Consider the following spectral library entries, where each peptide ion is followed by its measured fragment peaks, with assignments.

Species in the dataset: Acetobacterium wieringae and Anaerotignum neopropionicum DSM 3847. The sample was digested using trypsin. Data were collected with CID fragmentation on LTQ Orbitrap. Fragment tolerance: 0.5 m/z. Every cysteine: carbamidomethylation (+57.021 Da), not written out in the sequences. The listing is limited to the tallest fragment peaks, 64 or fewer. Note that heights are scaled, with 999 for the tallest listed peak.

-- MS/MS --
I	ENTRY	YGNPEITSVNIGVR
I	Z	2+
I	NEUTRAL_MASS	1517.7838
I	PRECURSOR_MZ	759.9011
m/z (Th), Height, assignment
221.1, 22, b2
227.1, 23, 
322.7, 23, 
331.4, 157, y3
335.1, 92, b3
340.3, 52, 
341.1, 23, 
415.1, 48, b4-NH3
444.4, 58, y4
513.1, 28, 
531.3, 31, 
544.4, 105, y10++ or b5-NH3
545.4, 37, 
558.5, 340, y5
559.4, 44, y5 M+1
561.1, 62, b5
584.5, 29, 
593.0, 566, y11++
594.2, 32, 
629.3, 58, 
632.3, 22, 
639.4, 25, y6-H2O
641.2, 34, 
649.9, 86, y12++
650.6, 24, 
657.4, 509, y6
658.4, 121, y6 M+1
674.3, 256, b6
675.3, 57, b6 M+1
728.7, 30, 
730.2, 22, 
741.4, 39, 
742.3, 69, 
743.2, 33, 
744.5, 370, y7
745.5, 55, y7 M+1
750.9, 119, p-H2O++
751.8, 236, p-NH3++
775.3, 28, b7
827.3, 28, y8-H2O
845.5, 999, y8
846.6, 238, y8 M+1
862.4, 40, b8
927.5, 22, 
943.4, 34, b9-H2O
944.4, 30, 
958.5, 312, y9
959.6, 89, y9 M+1
961.3, 67, b9
962.4, 35, b9 M+1
1058.2, 27, 
1087.7, 94, y10
1112.6, 23, 
1170.3, 24, 
1171.3, 34, 
1184.1, 94, 
1184.8, 672, y11
1185.8, 194, y11 M+1
1188.4, 119, b11
1189.5, 59, b11 M+1
1245.6, 24, b12
1344.4, 65, 
1345.7, 27, 
1366.6, 55, 
Posterior probability: 99%

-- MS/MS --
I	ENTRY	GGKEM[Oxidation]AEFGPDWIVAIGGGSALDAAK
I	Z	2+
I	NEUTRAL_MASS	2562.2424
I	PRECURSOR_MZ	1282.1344
m/z (Th), Height, assignment
655.4, 49, 
719.3, 64, b7
789.6, 63, y9
802.4, 66, 
828.4, 54, y10-H2O
846.5, 629, y10
847.5, 90, y10 M+1
848.5, 40, 
866.5, 103, b8
923.4, 54, b9
959.5, 182, y11
960.5, 41, y11 M+1
1030.0, 71, 
1030.6, 332, y12
1031.5, 71, y12 M+1
1070.7, 38, 
1071.5, 123, 
1072.4, 35, 
1117.4, 35, b11-H2O
1129.0, 64, 
1129.7, 299, y13
1130.7, 62, y13 M+1
1135.0, 65, 
1135.6, 337, b11
1136.6, 109, b11 M+1
1138.1, 53, b23++
1208.8, 41, 
1225.5, 79, 
1232.6, 42, 
1241.3, 186, 
1242.6, 94, y14
1250.0, 999, 
1250.7, 988, 
1257.5, 44, 
1264.1, 59, 
1264.8, 71, 
1370.6, 82, 
1428.6, 443, y15
1429.8, 244, y15 M+1
1434.5, 199, b13
1435.5, 90, b13 M+1
1469.5, 88, 
1470.7, 68, 
1533.8, 237, b14
1534.8, 87, b14 M+1
1540.6, 87, 
1604.0, 35, 
1604.6, 106, b15
1605.8, 73, b15 M+1
1640.8, 191, y17
1641.9, 79, y17 M+1
1653.7, 170, 
1654.9, 140, 
1697.0, 43, 
1697.8, 357, y18
1698.8, 123, y18 M+1
1699.8, 52, 
1717.1, 92, 
1717.8, 535, b16
1718.7, 284, b16 M+1
1774.9, 63, b17
1844.8, 191, y19
1845.9, 119, y19 M+1
1973.9, 56, y20
Posterior probability: 99%

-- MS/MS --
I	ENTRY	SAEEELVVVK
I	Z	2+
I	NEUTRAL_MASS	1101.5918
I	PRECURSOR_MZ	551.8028
m/z (Th), Height, assignment
158.9, 56, 
241.0, 44, 
246.1, 213, y2
259.1, 82, 
288.2, 72, 
345.2, 765, y3
370.1, 86, 
388.1, 37, 
389.1, 33, 
399.1, 44, b4-H2O
416.8, 50, 
417.5, 43, 
424.4, 43, 
444.5, 410, y4
451.0, 40, 
455.1, 46, 
463.8, 56, 
469.5, 31, 
472.8, 285, y8++
479.3, 83, 
483.1, 129, 
484.0, 40, 
508.4, 56, 
510.1, 32, 
515.4, 46, 
528.0, 85, b5-H2O
530.4, 40, 
533.1, 33, 
534.0, 71, 
539.7, 117, 
542.8, 370, p-H2O++
543.9, 33, 
545.4, 32, 
582.3, 329, 
605.5, 47, 
623.2, 36, 
640.8, 115, 
641.4, 87, 
657.8, 47, 
659.2, 319, b6
681.4, 79, 
685.7, 59, 
686.4, 337, y6
694.8, 36, 
704.9, 77, 
713.3, 37, 
718.8, 64, 
727.4, 270, 
740.3, 87, b7-H2O
741.3, 32, b7-H2O M+1
747.0, 43, 
758.3, 462, b7
769.7, 66, 
771.0, 48, 
772.5, 35, 
774.7, 33, 
815.5, 801, y7
839.2, 109, 
857.3, 389, b8
910.4, 35, 
926.4, 61, y8-H2O
938.2, 90, 
944.5, 999, y8
956.3, 449, b9
Posterior probability: 99%

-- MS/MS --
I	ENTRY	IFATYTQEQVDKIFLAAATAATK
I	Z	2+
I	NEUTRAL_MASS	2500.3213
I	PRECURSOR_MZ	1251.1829
m/z (Th), Height, assignment
491.4, 137, y5
562.3, 231, y6
633.4, 296, y7
704.4, 321, y8
805.5, 129, 
807.5, 152, b7-H2O
817.5, 215, y9
825.4, 150, b7
936.3, 121, b8-H2O
953.5, 336, y18++
954.5, 164, 
955.5, 120, 
964.5, 692, y10
965.6, 177, y10 M+1
972.2, 164, 
991.2, 147, 
1026.8, 125, 
1035.2, 259, y19++
1047.6, 132, 
1067.6, 143, 
1068.4, 207, 
1077.6, 291, y11
1078.7, 129, y11 M+1
1082.1, 165, 
1083.3, 233, 
1085.0, 211, 
1085.9, 513, y20++
1121.0, 167, y21++
1121.7, 201, 
1163.6, 218, b10-H2O
1181.3, 218, b10
1205.6, 999, y12
1206.6, 370, y12 M+1
1220.3, 120, 
1229.1, 178, 
1229.8, 174, 
1233.4, 772, 
1234.3, 129, 
1296.2, 217, 
1297.4, 129, 
1319.9, 134, 
1320.7, 458, y13
1321.6, 249, y13 M+1
1420.0, 276, y14
1424.5, 193, b12
1519.5, 157, 
1530.6, 211, 
1537.7, 681, b13
1538.8, 281, b13 M+1
1547.7, 385, y15
1548.8, 231, y15 M+1
1659.7, 122, y16-NH3
1676.6, 255, 
1677.7, 403, 
1684.7, 275, b14
1788.6, 129, 
1797.9, 301, b15
1798.8, 235, b15 M+1
1868.7, 216, 
1869.6, 342, 
1905.8, 226, y18
1906.7, 168, y18 M+1
1939.8, 252, b17
1941.0, 181, b17 M+1
Posterior probability: 90%

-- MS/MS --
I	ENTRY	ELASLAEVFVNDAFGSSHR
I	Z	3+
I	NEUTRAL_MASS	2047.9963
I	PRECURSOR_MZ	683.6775
m/z (Th), Height, assignment
296.1, 11, 
365.2, 47, 
383.2, 35, b4-H2O
391.8, 11, 
450.0, 35, 
461.0, 12, 
468.1, 16, 
477.4, 17, 
478.1, 101, 
495.6, 39, y9++
496.3, 59, 
500.3, 10, 
545.3, 27, y10++
560.2, 16, 
567.3, 122, b6-H2O
579.4, 33, 
596.8, 27, 
603.1, 60, 
617.0, 12, 
618.9, 135, y11++
620.5, 17, 
627.7, 12, 
634.0, 16, 
640.4, 13, 
647.6, 15, 
657.8, 19, 
665.3, 31, 
666.2, 28, 
668.4, 120, y12++
671.7, 138, b13-H2O++ or b13-NH3++
674.5, 22, 
675.5, 13, 
696.2, 24, 
723.7, 18, 
732.9, 376, y13++
749.2, 46, 
750.4, 26, 
756.5, 18, 
759.4, 15, 
761.3, 27, y7
768.3, 999, y14++
769.3, 27, 
774.9, 16, 
795.1, 36, 
805.3, 12, 
806.2, 22, 
808.1, 10, 
824.8, 286, y15++
833.4, 21, 
834.3, 22, 
840.0, 25, 
840.9, 13, 
859.4, 29, 
868.5, 153, y16++
892.7, 11, 
904.0, 151, y17++
907.0, 13, 
907.8, 13, 
1088.2, 12, 
1089.9, 16, 
1120.4, 15, 
1138.7, 18, 
Posterior probability: 99%

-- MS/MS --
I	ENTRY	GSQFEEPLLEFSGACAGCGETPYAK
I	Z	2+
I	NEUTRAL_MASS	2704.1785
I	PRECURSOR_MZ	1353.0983
m/z (Th), Height, assignment
478.3, 229, y4
579.2, 174, y5
660.4, 106, b6-H2O
678.3, 137, b6
765.3, 142, y7
888.5, 79, b8
925.5, 77, y8
982.4, 398, y9
983.5, 270, 
984.5, 83, 
1001.5, 403, b9
1002.5, 139, b9 M+1
1015.0, 278, y19++
1053.4, 266, y10
1054.5, 144, y10 M+1
1079.7, 64, 
1112.5, 114, b10-H2O
1129.9, 86, 
1130.6, 414, b10
1131.6, 178, b10 M+1
1143.8, 59, y21++
1195.2, 59, y11-H2O
1196.5, 89, y11-NH3
1213.5, 650, y11
1214.6, 279, y11 M+1
1216.9, 87, y22++
1217.9, 165, 
1259.5, 124, b11-H2O
1260.6, 67, 
1277.4, 403, b11
1278.6, 194, b11 M+1
1281.5, 107, y23++
1284.5, 269, y12
1298.7, 69, 
1335.8, 149, 
1341.4, 539, y13
1342.5, 268, y13 M+1
1411.6, 66, y14-NH3
1421.7, 59, b13
1428.5, 783, y14
1429.5, 411, y14 M+1
1430.4, 123, 
1474.6, 85, b14-H2O
1492.6, 237, b14
1493.5, 216, b14 M+1
1574.9, 93, 
1575.6, 865, y15
1576.6, 727, y15 M+1
1577.7, 125, 
1652.6, 114, b15
1653.6, 104, b15 M+1
1686.7, 96, y16-H2O
1687.8, 66, y16-H2O M+1
1704.6, 999, y16
1705.7, 668, y16 M+1
1706.8, 134, 
1723.6, 202, b16
1724.7, 138, b16 M+1
1780.8, 70, b17
1817.9, 414, y17
1818.9, 213, y17 M+1
1881.8, 58, 
1941.0, 137, b18
1941.8, 78, b18 M+1
Posterior probability: 99%